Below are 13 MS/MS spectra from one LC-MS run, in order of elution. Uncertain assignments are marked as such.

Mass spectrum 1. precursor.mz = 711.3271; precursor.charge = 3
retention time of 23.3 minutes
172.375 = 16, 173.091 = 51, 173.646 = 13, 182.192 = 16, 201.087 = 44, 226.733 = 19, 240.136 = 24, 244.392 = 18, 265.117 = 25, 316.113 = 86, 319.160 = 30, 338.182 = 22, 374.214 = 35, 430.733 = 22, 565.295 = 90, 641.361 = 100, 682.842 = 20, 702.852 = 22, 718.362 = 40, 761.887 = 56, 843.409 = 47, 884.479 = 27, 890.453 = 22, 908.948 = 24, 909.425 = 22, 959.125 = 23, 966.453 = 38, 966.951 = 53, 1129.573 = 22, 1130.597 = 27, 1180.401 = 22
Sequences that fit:
* AEDMYSAQSHQAATPPKDGK 90%
Peak annotations:
319.160,y3
641.361,y6
884.479,y9
682.842,y13^2
718.362,y14^2
761.887,y15^2
843.409,y16^2
908.948,y17^2
966.453,y18^2
201.087,b2
316.113,b3
173.091,a2
966.951,y18^2 13C

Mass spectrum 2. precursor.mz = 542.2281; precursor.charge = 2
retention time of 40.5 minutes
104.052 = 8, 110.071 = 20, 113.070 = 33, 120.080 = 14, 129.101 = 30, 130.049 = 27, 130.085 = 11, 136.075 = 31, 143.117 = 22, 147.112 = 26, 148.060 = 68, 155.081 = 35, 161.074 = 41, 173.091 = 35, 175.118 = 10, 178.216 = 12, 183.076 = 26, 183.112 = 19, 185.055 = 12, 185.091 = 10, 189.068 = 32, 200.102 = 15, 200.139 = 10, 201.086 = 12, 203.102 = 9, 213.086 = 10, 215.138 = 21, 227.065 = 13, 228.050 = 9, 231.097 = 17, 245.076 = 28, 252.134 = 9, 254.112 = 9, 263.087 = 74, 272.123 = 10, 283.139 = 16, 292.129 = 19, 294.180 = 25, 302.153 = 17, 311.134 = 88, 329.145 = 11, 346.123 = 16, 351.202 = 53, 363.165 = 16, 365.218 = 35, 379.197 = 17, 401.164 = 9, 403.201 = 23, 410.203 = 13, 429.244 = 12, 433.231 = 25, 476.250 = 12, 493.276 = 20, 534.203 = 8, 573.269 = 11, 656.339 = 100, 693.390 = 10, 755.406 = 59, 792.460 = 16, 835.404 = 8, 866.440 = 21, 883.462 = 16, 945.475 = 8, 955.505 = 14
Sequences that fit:
* GMLTSTTEDE 99%
Peak annotations:
148.060,y1
263.087,y2
189.068,b2
302.153,b3
403.201,b4
130.049,y1-H2O
245.076,y2-H2O
573.269,b6-H2O
161.074,a2
346.123,int. TED
104.052,imm M
Probably mixed in: EAQVYQAFK/2 at m/z 542.28, with y1 147.112, b2 201.086, y2 294.180, b3 329.145, y3 365.218, y4 493.276, y5 656.339, y6 755.406, y7 883.462

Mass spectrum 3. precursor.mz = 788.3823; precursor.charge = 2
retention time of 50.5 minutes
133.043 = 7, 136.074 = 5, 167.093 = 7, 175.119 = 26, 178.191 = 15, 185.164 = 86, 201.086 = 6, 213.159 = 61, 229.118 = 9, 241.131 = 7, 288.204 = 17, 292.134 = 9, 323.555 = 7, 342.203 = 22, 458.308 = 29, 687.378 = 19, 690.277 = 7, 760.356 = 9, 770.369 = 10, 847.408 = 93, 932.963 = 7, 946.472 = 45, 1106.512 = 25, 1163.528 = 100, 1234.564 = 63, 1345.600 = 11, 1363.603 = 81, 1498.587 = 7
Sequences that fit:
* IVEAGC[Carbamidomethyl]VC[Carbamidomethyl]NDAVIR 99%
Peak annotations:
175.119,y1
288.204,y2
458.308,y4
687.378,y6
847.408,y7
946.472,y8
1106.512,y9
1163.528,y10
1234.564,y11
1363.603,y12
213.159,b2
342.203,b3
1345.600,y12-H2O
185.164,a2
201.086,int. EA
229.118,int. VE
133.043,imm C(cam)

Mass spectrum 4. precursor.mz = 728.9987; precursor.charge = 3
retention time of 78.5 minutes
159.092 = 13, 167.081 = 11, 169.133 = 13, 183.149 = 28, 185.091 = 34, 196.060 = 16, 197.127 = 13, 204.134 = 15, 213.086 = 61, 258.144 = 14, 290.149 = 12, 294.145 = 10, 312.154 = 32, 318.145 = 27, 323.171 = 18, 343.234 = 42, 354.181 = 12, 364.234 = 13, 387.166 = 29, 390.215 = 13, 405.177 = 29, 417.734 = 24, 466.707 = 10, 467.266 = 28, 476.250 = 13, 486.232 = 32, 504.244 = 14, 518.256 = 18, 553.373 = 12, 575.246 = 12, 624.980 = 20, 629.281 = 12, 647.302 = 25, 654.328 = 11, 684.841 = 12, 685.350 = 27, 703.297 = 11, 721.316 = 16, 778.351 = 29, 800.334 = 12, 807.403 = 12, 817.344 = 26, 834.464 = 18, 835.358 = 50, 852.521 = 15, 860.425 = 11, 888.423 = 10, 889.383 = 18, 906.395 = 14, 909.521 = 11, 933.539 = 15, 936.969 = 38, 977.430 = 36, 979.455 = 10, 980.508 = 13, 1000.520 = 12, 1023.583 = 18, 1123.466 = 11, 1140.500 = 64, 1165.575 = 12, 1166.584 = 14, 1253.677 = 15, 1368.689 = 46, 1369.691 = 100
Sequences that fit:
* QTTNFENPIYAQMENEQK 90%
Peak annotations:
518.256,y4
647.302,y5
778.351,y6
906.395,y7
977.430,y8
1140.500,y9
721.316,b6
835.358,b7
258.144,y2-NH3
629.281,y5-H2O
889.383,y7-NH3
1123.466,y9-NH3
213.086,b2-NH3
575.246,b5-NH3
703.297,b6-H2O
817.344,b7-H2O
476.250,int. IYAQ
Probably mixed in: LLHYLGHVMVNGPTTPIPVK/3 at m/z 729.41, with y3 343.234, b3 364.234, y5 553.373, b7 834.464, y8 852.521, y10 1023.583

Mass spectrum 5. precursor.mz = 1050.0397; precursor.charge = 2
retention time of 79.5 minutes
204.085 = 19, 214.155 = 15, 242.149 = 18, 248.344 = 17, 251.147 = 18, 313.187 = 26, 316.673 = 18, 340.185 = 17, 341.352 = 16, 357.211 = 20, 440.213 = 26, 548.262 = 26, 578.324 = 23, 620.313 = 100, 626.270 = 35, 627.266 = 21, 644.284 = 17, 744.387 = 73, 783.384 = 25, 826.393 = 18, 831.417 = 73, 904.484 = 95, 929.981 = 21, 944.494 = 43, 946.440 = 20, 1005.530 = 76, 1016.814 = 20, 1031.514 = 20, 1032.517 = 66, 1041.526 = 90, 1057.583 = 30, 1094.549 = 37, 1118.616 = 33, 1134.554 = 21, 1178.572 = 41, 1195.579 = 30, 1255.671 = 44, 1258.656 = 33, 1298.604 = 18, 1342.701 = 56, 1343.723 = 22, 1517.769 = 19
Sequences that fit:
* QLASEDISHITPTQGFNIK 99%
Peak annotations:
578.324,y5
904.484,y8
1005.530,y9
1118.616,y10
1255.671,y11
1342.701,y12
242.149,b2
313.187,b3
644.284,b6
1094.549,b10
1195.579,b11
357.211,y3-NH3
626.270,b6-H2O
627.266,b6-NH3
826.393,b8-H2O
1178.572,b11-NH3
214.155,a2
1041.526,precursor-NH3^2
251.147,int. HI

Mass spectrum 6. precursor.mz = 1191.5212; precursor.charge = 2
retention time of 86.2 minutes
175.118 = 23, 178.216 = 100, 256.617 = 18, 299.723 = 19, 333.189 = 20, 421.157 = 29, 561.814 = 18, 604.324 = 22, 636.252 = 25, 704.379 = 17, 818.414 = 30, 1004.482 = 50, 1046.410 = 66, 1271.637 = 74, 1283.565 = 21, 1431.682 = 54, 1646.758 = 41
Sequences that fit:
* EWPYC[Carbamidomethyl]SQC[Carbamidomethyl]PAVWNGSGAVSAR 90%
Peak annotations:
175.118,y1
333.189,y3
704.379,y8
818.414,y9
1004.482,y10
1271.637,y13
1431.682,y14
1646.758,y16

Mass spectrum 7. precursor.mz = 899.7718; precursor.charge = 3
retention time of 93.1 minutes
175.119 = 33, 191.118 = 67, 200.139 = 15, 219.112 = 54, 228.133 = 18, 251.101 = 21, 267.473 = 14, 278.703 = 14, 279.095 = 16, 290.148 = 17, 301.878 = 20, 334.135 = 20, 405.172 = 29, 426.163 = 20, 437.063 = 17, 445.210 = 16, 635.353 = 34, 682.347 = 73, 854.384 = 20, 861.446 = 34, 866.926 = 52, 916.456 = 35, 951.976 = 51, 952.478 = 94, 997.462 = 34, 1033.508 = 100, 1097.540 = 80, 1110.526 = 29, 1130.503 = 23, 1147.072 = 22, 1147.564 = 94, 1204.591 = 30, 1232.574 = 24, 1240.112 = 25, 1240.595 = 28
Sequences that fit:
* AFADVQYAVSVASRPC[Carbamidomethyl]NPEPSLYR 99%
Peak annotations:
175.119,y1
635.353,y5
861.446,y7
1232.574,y10
866.926,y15^2
916.456,y16^2
951.976,y17^2
1033.508,y18^2
1097.540,y19^2
1147.072,y20^2
1204.591,y21^2
1240.112,y22^2
219.112,b2
290.148,b3
405.172,b4
191.118,a2
200.139,int. VQ-CO
228.133,int. VQ
952.478,y17^2 13C

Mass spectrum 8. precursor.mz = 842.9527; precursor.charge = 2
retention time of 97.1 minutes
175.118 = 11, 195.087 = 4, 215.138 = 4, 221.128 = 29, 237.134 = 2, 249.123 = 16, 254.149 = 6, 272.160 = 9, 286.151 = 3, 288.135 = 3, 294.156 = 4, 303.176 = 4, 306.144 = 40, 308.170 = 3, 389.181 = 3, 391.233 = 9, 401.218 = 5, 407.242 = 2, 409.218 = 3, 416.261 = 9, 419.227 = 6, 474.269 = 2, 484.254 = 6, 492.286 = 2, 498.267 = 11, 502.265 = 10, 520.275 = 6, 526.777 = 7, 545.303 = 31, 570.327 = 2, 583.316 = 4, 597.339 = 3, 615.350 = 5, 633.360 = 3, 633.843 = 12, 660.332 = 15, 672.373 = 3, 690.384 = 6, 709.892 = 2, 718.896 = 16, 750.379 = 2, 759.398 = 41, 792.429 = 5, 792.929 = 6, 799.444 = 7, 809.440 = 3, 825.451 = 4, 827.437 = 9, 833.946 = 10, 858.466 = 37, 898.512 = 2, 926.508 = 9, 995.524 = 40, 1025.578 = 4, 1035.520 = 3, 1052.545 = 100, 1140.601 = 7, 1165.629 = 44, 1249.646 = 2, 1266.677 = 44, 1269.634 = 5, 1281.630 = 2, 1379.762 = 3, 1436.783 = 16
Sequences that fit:
* TFGLTLGHVVDEIQR 99%
Peak annotations:
175.118,y1
303.176,y2
416.261,y3
545.303,y4
660.332,y5
759.398,y6
858.466,y7
995.524,y8
498.267,y8^2
1052.545,y9
526.777,y9^2
1165.629,y10
583.316,y10^2
1266.677,y11
633.843,y11^2
1379.762,y12
1436.783,y13
718.896,y13^2
792.429,y14^2
249.123,b2
306.144,b3
419.227,b4
520.275,b5
633.360,b6
690.384,b7
827.437,b8
926.508,b9
1025.578,b10
1140.601,b11
1269.634,b12
286.151,y2-NH3
1035.520,y9-NH3
1249.646,y11-NH3
709.892,y13-H2O^2
288.135,b3-H2O
401.218,b4-H2O
502.265,b5-H2O
615.350,b6-H2O
672.373,b7-H2O
221.128,a2
391.233,a4
799.444,a8
898.512,a9
833.946,precursor-H2O^2
195.087,int. GH
215.138,int. LT
237.134,int. HV
254.149,int. GLT-H2O
272.160,int. GLT
294.156,int. GHV
308.170,int. LGH
407.242,int. LGHV
409.218,int. TLGH
792.929,y14^2 13C

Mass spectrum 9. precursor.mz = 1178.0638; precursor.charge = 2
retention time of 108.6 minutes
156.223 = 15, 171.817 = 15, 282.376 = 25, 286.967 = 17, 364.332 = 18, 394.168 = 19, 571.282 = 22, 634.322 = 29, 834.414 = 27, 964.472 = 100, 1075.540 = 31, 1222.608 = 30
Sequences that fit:
* YDGKAVAEQLFGPQAQAENTAF 60%
Peak annotations:
634.322,b6
834.414,b8
1075.540,b10
1222.608,b11

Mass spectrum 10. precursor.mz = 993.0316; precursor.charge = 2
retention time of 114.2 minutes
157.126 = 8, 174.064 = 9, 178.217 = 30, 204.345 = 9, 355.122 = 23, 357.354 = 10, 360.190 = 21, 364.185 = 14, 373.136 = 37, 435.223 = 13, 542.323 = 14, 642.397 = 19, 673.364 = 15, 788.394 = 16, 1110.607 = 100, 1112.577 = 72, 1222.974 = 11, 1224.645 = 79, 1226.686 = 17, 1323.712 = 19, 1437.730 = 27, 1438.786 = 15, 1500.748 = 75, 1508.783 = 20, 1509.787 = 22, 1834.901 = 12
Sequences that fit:
* ITYVANVNPGGWAPASVLR 90%
Peak annotations:
642.397,y6
1110.607,y11
1224.645,y12
1323.712,y13
1508.783,y15
360.190,b3-H2O
364.185,int. TYV
435.223,int. TYVA
1509.787,y15 13C
Probably mixed in: EDQLPSGFPNIDMGPQLK/2 at m/z 993.48, with b3 373.136, y6 673.364, y7 788.394, y10 1112.577, y14 1500.748

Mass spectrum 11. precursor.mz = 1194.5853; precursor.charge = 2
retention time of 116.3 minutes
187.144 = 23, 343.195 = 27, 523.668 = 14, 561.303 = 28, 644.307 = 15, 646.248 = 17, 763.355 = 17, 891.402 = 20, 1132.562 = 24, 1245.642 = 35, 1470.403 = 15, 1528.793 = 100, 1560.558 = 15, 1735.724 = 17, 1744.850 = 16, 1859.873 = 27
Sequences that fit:
* TLQWDTDPSVLQLQSDSELGR 90%
Peak annotations:
561.303,y5
763.355,y7
891.402,y8
1132.562,y10
1245.642,y11
1528.793,y14
1744.850,y16
1859.873,y17
343.195,b3
644.307,b5
187.144,a2

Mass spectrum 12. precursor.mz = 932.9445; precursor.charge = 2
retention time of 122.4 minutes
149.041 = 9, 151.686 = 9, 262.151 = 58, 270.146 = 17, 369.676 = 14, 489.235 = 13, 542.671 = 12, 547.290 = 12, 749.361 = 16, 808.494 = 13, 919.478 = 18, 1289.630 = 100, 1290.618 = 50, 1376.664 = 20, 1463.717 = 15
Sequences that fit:
* LYPDM[Oxidation]LQSSSQLSHSR 60%
Peak annotations:
262.151,y2
1376.664,y12
489.235,b4
749.361,b6

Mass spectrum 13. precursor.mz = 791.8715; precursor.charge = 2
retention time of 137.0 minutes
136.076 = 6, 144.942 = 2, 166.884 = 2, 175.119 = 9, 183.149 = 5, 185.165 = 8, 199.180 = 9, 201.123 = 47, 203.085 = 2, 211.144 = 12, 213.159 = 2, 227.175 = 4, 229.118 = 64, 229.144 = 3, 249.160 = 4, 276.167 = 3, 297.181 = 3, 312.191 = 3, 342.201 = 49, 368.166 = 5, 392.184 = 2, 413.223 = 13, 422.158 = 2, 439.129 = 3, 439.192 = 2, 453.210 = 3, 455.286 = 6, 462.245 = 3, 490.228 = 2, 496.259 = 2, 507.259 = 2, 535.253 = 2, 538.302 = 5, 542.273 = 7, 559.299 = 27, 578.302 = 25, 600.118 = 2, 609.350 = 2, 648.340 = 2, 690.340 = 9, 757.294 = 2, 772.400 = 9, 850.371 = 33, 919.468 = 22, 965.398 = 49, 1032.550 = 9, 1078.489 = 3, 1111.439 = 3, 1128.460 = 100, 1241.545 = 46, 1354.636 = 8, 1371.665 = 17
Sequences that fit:
* DLLLYDC[Carbamidomethyl]MPWTR 99%
Peak annotations:
175.119,y1
276.167,y2
462.245,y3
559.299,y4
690.340,y5
850.371,y6
965.398,y7
1128.460,y8
1241.545,y9
1354.636,y10
229.118,b2
342.201,b3
455.286,b4
542.273,y4-NH3
1111.439,y8-NH3
201.123,a2
199.180,int. LL-CO
227.175,int. LL
392.184,int. LYD
439.129,int. YDC[Carbamidomethyl]
136.076,imm Y

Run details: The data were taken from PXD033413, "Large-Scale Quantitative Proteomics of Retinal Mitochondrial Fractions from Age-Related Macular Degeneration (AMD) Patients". The sample was prepared from Homo sapiens. Sample details: material: retinal pigment epithelium, organelle-enriched fraction; clinical group: no AMD (Minnesota Grading System stage 1). For digestion, trypsin was used. Instrument | Orbitrap Fusion Lumos.